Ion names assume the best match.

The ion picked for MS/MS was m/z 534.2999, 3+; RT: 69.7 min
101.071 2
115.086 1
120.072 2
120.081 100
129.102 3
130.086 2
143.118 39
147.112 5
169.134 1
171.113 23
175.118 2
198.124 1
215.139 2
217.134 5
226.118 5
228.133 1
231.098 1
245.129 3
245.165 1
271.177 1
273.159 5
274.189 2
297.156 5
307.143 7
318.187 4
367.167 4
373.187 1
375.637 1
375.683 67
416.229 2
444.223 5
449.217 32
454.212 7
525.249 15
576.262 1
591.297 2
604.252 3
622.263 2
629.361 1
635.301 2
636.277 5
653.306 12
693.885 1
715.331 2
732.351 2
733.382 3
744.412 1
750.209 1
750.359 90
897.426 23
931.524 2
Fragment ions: 175.118 -> y1 | 274.189 -> y2 | 931.524 -> y8 | 629.361 -> y11++ | 693.885 -> y12++ | 744.412 -> y13++ | 215.139 -> b2
Peptide: ITEINVAETLKDVR 0.90
Modifications: none
Elemental formula: C69H121N19O24
Calculated monoisotopic mass: 1599.8832 Da
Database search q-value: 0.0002
Order taken from the database: I4-V6, A7-D12
Another precursor seems to contribute: GIFPQAFC[Carbamidomethyl]K [z=2] - 147.112 -> y1 | 171.113 -> b2 | 307.143 -> y2 | 454.212 -> y3 | 525.249 -> y4 | 653.306 -> y5 | 750.359 -> y6 | 897.426 -> y7

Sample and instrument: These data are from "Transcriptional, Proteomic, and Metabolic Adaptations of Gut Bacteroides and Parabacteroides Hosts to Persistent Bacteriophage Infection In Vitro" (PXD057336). Digestion enzyme: trypsin. The instrument in this experiment was Orbitrap Exploris 480; ions were fragmented by HCD.